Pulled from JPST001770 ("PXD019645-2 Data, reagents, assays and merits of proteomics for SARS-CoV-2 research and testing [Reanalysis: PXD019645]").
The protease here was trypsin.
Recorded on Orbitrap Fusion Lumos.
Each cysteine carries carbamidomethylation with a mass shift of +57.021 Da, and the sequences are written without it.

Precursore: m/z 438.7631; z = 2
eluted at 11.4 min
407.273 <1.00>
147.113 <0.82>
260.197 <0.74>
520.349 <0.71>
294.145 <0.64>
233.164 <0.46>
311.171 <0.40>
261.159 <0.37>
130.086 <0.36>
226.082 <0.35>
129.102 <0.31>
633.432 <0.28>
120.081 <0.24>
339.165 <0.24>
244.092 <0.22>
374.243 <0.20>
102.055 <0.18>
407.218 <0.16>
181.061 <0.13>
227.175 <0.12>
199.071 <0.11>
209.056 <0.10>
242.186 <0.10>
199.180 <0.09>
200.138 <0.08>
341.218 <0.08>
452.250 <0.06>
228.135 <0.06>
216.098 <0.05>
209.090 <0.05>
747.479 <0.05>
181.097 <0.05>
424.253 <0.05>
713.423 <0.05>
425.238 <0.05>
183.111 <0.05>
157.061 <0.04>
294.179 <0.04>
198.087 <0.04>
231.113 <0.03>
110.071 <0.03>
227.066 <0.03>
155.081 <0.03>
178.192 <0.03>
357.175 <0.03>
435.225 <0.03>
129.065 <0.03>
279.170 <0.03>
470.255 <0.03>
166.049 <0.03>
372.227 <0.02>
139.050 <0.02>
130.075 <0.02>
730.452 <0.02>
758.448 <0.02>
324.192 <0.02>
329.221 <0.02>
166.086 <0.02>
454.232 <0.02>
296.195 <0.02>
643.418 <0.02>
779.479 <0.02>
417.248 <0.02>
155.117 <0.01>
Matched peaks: {"147.113": "y1", "260.197": "y2", "520.349": "y4", "633.432": "y5", "747.479": "y6", "374.243": "y6^2+", "244.092": "b2", "357.175": "b3", "470.255": "b4", "129.102": "y1-H2O", "130.086": "y1-NH3", "242.186": "y2-H2O", "730.452": "y6-NH3", "226.082": "b2-H2O", "227.066": "b2-NH3", "339.165": "b3-H2O", "452.250": "b4-H2O", "102.055": "a1", "216.098": "a2", "199.180": "internal II-CO", "200.138": "internal NI-CO", "227.175": "internal II", "228.135": "internal NI", "233.164": "internal IF-CO", "261.159": "internal IF", "341.218": "internal NII", "120.081": "immonium F"}
Peptide call: ENIIFLK
Chance of being right: 0.98
Modified residues: none
Formula: C42H69N9O11
Calculated monoisotopic mass: 875.5117 Da
Mass error: -0.0 ppm
Intensity explained: 65%
Backbone bonds with an ion: 6 of 6
Order not fixed by the main ion series: none